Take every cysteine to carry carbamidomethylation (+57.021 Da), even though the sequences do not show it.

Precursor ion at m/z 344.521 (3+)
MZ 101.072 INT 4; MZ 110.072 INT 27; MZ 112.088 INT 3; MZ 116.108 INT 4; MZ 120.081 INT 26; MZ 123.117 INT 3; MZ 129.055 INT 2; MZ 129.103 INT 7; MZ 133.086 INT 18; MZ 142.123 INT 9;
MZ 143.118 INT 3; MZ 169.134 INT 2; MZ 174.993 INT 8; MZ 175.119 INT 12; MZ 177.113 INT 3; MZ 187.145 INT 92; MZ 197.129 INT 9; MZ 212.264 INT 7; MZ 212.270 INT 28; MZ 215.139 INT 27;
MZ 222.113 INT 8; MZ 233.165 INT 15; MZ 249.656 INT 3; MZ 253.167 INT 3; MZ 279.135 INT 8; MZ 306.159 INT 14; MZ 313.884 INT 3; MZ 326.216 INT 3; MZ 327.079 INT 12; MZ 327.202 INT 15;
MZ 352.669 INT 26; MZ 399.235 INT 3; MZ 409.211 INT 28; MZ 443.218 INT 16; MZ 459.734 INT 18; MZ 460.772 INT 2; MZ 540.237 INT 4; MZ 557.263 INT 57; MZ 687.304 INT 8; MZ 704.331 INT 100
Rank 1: ITLFNHMR
Certainty: almost certain, 99%
Monoisotopic mass: 1030.5382 Da
Backbone bonds with an ion: 7 of 7
From protein: Zinc finger protein 658 (ZNF658, Q5TYW1)
Residues: 255-262
Precursor neutral mass: 1030.541 Da
Assignments:
| m/z | ion |
|---|---|
| 110.072 | imm. H |
| 112.088 | imm. R-NH3 |
| 120.081 | imm. F |
| 175.119 | y1 |
| 187.145 | a2 |
| 197.129 | b2-H2O |
| 215.139 | b2 |
| 222.113 | y3²⁺ |
| 279.135 | y4²⁺ |
| 306.159 | y2 |
| 352.669 | y5²⁺ |
| 409.211 | y6²⁺ |
| 443.218 | y3 |
| 459.734 | y7²⁺ |
| 540.237 | y4-NH3 |
| 557.263 | y4 |
| 687.304 | y5-NH3 |
| 704.331 | y5 |

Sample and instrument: The sample was taken from Homo sapiens. Sample details: strain: U2OS; material: cells; method: Q Exactive HF; fraction: F6. Peptides were generated by digestion with trypsin. The peptide ions were fragmented by HCD.